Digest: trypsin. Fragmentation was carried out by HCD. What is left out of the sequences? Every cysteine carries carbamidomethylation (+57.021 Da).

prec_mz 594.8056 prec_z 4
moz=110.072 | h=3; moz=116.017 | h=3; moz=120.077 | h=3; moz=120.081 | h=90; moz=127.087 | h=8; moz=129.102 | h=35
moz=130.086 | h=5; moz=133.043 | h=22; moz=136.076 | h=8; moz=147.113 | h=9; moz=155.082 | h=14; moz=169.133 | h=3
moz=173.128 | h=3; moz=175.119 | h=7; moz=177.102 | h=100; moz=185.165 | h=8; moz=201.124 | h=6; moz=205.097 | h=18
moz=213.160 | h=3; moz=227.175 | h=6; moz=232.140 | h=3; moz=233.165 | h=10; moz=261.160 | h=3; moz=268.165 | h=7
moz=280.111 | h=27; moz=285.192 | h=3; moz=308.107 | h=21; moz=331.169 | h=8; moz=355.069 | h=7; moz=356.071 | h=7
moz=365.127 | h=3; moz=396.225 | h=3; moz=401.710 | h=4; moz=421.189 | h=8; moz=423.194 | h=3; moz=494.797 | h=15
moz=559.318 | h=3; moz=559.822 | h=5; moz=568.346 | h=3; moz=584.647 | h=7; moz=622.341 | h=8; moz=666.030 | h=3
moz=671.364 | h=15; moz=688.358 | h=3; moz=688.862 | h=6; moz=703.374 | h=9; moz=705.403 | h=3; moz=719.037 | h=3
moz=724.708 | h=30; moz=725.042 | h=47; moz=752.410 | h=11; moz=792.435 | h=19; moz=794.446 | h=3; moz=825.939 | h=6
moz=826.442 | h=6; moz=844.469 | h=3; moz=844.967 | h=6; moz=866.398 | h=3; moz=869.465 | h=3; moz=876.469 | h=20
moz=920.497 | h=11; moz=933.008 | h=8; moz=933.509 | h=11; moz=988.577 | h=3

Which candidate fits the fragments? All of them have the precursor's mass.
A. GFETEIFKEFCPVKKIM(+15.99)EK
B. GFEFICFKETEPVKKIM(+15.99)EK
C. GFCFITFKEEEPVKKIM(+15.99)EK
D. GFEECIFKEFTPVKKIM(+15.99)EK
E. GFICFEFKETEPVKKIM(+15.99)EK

C, sequence GFCFITFKEEEPVKKIM(+15.99)EK.

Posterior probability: 99%
Annotated peaks: 177.102 -> a2, 120.081 -> imm. F, 725.042 -> y17^3+ isotope, 129.102 -> y1-H2O, 724.708 -> y17^3+, 280.111 -> internal FC-CO, 133.043 -> imm. C(cam), 308.107 -> internal FC, 876.469 -> y14^2+, 205.097 -> b2, 671.364 -> y16^3+, 494.797 -> y8^2+, 752.410 -> y12^2+, 933.509 -> y15^2+ isotope, 233.165 -> internal FI-CO, 147.113 -> y1, 622.341 -> y15^3+, 421.189 -> internal CFI, 933.008 -> y15^2+, 584.647 -> y14^3+, 826.442 -> y13^2+ isotope, 825.939 -> y13^2+, 130.086 -> y1-NH3, 365.127 -> b3, 261.160 -> internal FI, 988.577 -> y8, 688.358 -> y11^2+, 844.469 -> y14-CH4SO^2+, 423.194 -> y3, 559.318 -> y9^2+